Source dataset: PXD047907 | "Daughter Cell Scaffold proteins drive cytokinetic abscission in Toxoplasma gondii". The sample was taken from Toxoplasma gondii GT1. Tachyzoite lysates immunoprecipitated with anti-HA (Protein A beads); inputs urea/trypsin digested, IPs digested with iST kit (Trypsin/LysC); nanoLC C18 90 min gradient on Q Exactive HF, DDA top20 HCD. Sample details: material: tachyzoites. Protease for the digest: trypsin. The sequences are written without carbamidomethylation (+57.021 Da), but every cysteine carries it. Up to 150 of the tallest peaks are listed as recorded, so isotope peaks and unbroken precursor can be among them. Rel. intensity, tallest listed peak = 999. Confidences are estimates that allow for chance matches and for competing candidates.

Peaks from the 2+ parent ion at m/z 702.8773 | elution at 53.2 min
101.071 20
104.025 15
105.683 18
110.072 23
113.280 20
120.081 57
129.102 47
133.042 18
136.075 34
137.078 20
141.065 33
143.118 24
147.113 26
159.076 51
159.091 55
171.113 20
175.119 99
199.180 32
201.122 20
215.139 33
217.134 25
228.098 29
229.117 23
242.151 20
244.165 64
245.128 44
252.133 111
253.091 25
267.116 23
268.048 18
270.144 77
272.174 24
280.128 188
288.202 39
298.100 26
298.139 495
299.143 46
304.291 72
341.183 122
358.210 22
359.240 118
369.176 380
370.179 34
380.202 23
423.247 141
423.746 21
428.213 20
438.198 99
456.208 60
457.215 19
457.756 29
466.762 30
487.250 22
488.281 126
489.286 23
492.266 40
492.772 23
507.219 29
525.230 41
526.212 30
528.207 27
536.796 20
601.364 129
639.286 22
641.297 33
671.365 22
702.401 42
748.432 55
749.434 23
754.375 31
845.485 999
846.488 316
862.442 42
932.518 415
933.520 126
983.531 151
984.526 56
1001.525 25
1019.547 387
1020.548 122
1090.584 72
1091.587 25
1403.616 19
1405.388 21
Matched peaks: 175.119 [y1+ +R]; 288.202 [y2+ +L]; 359.240 [y3+ +A]; 488.281 [y4+ +E]; 601.364 [y5+ +L]; 748.432 [y6+ +F]; 845.485 [y7+ +P]; 423.247 [y7++]; 932.518 [y8+ +S]; 466.762 [y8++]; 1019.547 [y9+ +S]; 1090.584 [y10+ +A]; 457.756 [y8-H2O++]; 536.796 [y10-H2O++]; 298.139 [b3-NH3+]; 369.176 [b4-NH3+]; 456.208 [b5-NH3+]; 101.071 [a1+]; 141.065 [internal AS-H2O]; 143.118 [internal VA-CO]; 159.076 [internal AS]; 171.113 [internal VA]; 217.134 [internal PF-CO]; 245.128 [internal PF]; 358.210 [internal PFL]; 487.250 [internal PFLE]; 120.081 [immonium F]; 299.143 [b3-NH3+ isotope]; 370.179 [b4-NH3+ isotope]; 423.746 [y7++ isotope]; 457.215 [b5-NH3+ isotope]; 489.286 [y4+ isotope]; 749.434 [y6+ isotope]; 846.488 [y7+ isotope]; 933.520 [y8+ isotope]; 1020.548 [y9+ isotope]; 1091.587 [y10+ isotope]
Plausible peptides:
- QSVASSPFLEALR, 0.99
Modified residues: none
Elemental formula: C62H101N17O20
Theoretical neutral mass: 1403.7409 Da
Error: -0.6 ppm
Matched intensity: 70%
Cleavages seen: 10 of 12
Protein: Heat shock protein HSP90 (TGGT1_288380, A0A125YVB6)
Residues: 477-489
Neutral mass: 1403.740 Da